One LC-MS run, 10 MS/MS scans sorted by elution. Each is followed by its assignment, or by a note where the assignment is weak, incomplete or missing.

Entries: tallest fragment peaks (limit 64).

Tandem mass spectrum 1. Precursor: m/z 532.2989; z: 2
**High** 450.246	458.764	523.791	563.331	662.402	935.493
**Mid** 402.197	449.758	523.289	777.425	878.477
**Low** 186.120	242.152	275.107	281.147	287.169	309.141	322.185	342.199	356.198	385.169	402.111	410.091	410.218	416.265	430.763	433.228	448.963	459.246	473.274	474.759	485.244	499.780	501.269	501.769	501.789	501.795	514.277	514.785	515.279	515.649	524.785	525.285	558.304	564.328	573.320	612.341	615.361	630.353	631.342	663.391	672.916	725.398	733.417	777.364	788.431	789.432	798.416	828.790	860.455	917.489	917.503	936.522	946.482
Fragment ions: no assignments
Rank 1: unassigned

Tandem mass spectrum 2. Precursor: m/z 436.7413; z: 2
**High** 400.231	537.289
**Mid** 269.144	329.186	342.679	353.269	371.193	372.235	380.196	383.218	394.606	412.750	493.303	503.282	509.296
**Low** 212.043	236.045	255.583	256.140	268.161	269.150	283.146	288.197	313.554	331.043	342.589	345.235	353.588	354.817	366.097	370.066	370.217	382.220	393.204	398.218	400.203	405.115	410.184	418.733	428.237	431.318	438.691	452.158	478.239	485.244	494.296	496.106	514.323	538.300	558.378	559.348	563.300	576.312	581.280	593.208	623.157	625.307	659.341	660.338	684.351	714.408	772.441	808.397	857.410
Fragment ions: y6+ = 659.341, b4+ = 400.231, b5+ = 537.289, b5++ = 269.150, b6+ = 684.351, b6++ = 342.679, b7++ = 371.193, b4-H2O+ = 382.220, a4+ = 372.235, a5+ = 509.296
Rank 1: RGSVHFGL
Reliability: 80%
Next best: other (20%)

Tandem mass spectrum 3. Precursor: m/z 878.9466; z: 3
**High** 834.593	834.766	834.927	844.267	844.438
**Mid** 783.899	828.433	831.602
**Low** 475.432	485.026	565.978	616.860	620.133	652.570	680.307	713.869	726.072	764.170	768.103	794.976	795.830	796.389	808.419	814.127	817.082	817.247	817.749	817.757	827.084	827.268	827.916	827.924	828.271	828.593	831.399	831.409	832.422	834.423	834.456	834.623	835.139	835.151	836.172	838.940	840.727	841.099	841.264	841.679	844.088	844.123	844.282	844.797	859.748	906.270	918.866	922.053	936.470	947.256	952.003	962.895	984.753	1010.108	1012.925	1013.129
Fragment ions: no assignments
Rank 1: no confident match

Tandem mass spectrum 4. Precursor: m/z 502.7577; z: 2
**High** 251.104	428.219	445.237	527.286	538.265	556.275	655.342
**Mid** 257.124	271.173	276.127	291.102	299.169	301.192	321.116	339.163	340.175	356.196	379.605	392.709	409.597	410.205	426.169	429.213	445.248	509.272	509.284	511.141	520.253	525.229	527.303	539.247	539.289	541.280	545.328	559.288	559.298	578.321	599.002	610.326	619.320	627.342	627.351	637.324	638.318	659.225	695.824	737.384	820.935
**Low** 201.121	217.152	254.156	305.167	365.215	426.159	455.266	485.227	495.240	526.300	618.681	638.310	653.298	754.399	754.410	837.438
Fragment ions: y2+ = 251.104, b4+ = 428.219, b5+ = 556.275, b6+ = 655.342, b7+ = 754.410, y5-H2O+ = 559.288, b4-H2O+ = 410.205, b5-H2O+ = 538.265, b5-NH3+ = 539.247, b6-H2O+ = 637.324, b6-NH3+ = 638.318, b7-NH3+ = 737.384, b8-H2O+ = 837.438, a6+ = 627.351, QQ internal = 257.124, QQV internal = 356.196
Rank 1: EGLQQVVTM
Reliability: 85%
Next best: other (15%)
Molecular formula: C42H73N11O15S | Precursor mass error: +0.0 ppm | Protein's organism: Mus musculus

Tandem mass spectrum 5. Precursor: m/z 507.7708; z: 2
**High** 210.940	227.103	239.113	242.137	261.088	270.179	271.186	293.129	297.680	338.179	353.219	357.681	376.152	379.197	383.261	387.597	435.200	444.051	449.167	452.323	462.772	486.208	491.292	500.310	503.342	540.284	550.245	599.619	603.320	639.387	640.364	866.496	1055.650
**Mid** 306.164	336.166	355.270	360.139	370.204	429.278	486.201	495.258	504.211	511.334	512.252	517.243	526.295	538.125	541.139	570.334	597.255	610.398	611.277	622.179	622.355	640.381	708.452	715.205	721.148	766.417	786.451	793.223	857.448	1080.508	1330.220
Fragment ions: y3+ = 376.152, y4+ = 504.211, b3+ = 270.179, b4+ = 383.261, b5+ = 511.334, b6+ = 639.387, y2-H2O+ = 261.088, y4-H2O+ = 486.201, b6-NH3+ = 622.355, a4+ = 355.270
Rank 1: VGLLQQPEM
Reliability: 80%
Next best: other (20%)

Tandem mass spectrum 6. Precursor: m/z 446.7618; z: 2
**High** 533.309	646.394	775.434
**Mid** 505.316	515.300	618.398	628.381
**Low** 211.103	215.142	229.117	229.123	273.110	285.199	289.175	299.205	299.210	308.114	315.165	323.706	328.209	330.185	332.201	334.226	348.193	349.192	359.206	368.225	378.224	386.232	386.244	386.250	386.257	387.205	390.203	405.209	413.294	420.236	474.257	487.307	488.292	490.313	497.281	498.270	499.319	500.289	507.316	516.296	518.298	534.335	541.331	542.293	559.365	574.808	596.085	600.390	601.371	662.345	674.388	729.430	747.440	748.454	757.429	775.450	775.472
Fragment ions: b3+ = 299.210, b4+ = 386.244, b5+ = 533.309, b6+ = 646.394, b6++ = 323.706, b7+ = 775.434, y2-H2O+ = 229.117, b4-H2O+ = 368.225, b5-H2O+ = 515.300, b6-H2O+ = 628.381, b7-H2O+ = 757.429, a5+ = 505.316, a6+ = 618.398, a7+ = 747.440, LSF-H2O internal = 330.185, LSF internal = 348.193, FLE internal = 390.203
Rank 1: KGLSFLEV
Reliability: 80%
Next best: other (20%)

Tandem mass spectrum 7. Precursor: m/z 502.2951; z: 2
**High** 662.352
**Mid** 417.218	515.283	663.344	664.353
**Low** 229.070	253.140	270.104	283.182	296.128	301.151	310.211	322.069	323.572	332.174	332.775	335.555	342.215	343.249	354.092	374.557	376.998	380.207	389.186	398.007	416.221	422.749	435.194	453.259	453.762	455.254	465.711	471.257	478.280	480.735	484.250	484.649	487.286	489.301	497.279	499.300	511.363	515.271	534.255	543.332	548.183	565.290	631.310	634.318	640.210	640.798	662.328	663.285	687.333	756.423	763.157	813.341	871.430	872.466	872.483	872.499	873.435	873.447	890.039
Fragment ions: y4+ = 489.301, b4+ = 416.221, b5+ = 515.283, b6+ = 662.352, b7++ = 380.207, b8+ = 872.483, b5-H2O+ = 497.279, a5+ = 487.286
Rank 1: KGTEVFPLI
Reliability: 45%
Next best: KGTEVFPIL (40%); other (15%)
The sequence fits with Ile and with Leu.

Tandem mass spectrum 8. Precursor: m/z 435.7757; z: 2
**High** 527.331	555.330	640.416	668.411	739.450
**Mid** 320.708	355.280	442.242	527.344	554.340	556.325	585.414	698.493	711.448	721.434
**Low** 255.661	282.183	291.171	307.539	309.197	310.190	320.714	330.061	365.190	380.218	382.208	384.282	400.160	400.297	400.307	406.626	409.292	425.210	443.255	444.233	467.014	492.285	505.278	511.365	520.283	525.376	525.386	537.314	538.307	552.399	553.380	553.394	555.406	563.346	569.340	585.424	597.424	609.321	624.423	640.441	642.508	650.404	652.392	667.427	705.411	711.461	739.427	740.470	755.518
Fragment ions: y5+ = 585.414, y6+ = 698.493, y7+ = 755.518, b4+ = 442.242, b5+ = 555.330, b6+ = 668.411, b7+ = 739.450, b4-NH3+ = 425.210, b5-H2O+ = 537.314, b5-NH3+ = 538.307, b6-H2O+ = 650.404, b7-H2O+ = 721.434, a5+ = 527.331, a6+ = 640.416
Rank 1: DGLRLIAL
Reliability: 99%
Next best: none found
Molecular formula: C39H71N11O11 | Precursor mass error: +3.9 ppm

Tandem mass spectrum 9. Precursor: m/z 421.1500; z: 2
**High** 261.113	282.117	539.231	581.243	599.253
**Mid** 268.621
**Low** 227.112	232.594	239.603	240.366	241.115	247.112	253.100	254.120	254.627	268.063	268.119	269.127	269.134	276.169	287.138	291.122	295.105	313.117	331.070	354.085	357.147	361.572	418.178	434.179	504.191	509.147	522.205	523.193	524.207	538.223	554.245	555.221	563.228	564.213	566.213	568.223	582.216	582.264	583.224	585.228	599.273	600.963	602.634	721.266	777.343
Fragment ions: no assignments
Rank 1: no reliable match

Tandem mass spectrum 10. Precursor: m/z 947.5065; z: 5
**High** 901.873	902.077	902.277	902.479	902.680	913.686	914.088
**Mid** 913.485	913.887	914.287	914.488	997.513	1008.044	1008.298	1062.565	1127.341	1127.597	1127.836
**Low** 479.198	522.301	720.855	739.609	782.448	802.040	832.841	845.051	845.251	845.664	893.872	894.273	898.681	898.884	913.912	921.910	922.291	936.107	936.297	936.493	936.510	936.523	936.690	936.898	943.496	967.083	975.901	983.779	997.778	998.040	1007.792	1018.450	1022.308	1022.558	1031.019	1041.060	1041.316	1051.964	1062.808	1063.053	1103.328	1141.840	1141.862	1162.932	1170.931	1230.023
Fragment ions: no assignments
Rank 1: no confident match

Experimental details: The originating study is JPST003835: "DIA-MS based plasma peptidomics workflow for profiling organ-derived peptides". In terms of species, the sample is from Mus musculus. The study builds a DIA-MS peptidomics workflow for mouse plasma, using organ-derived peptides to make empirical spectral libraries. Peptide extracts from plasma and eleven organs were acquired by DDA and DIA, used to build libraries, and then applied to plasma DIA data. Sample details: material: plasma; extract: endogenous peptide extract. The peptides under study were measured in the absence of a protease digestion step. Acquisition instrument: timsTOF HT.